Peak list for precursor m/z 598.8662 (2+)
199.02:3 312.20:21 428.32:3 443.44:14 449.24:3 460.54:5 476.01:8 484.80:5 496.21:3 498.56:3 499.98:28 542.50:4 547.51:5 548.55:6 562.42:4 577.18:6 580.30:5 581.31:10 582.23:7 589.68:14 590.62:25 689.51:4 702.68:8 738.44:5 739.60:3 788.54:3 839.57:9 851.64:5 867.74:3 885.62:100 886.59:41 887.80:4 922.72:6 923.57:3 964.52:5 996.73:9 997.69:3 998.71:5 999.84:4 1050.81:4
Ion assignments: 689.51 -> y6, 788.54 -> y7 +V, 885.62 -> y8 +P, 443.44 -> y8²⁺, 998.71 -> y9 +I, 499.98 -> y9²⁺, 548.55 -> y10²⁺ +P, 199.02 -> b2 +TP, 312.20 -> b3 +I, 738.44 -> b7, 922.72 -> b9 +AI, 1050.81 -> b10 +K, 867.74 -> y8-H2O, 581.31 -> a6, 589.68 -> precursor-H2O²⁺, 739.60 -> b7+i, 886.59 -> y8+i, 923.57 -> b9+i
Ranked matches: {"TPIPVTEAIKK": "99%"}
PTMs: none; Calculated monoisotopic mass: 1195.7176 Da; Backbone bonds with an ion: 8 of 10; Protein match: Molybdopterin molybdenumtransferase (HNR31_001673, A0A7V9Z6C2); Location: 6-16; Residues whose order the peaks leave open: T6-E7, A8-I9

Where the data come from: Taxonomy: Thermaerobacillus caldiproteolyticus. Culture supernatant after 12 h at 55°C in casein medium; proteins precipitated with TCA/acetone, denatured in guanidine-HCl, reduced, alkylated, trypsin digested, ZipTip C18 desalted; LC-MS/MS on LTQ Orbitrap Elite. Recorded for this sample: strain: 1A02591; material: culture supernatant (secretome); medium: casein medium (0.3% casein, 0.2% yeast extract, artificial seawater, pH 7.5); time: 12 h growth at 55°C; extract: TCA/acetone precipitated proteins, trypsin digest; genome: JAEILW000000000. Digestion protease: trypsin. The peptide ions were fragmented by CID; the mass spectrometer was LTQ Orbitrap Elite. The fragment scans are low resolution (about ±0.5 m/z).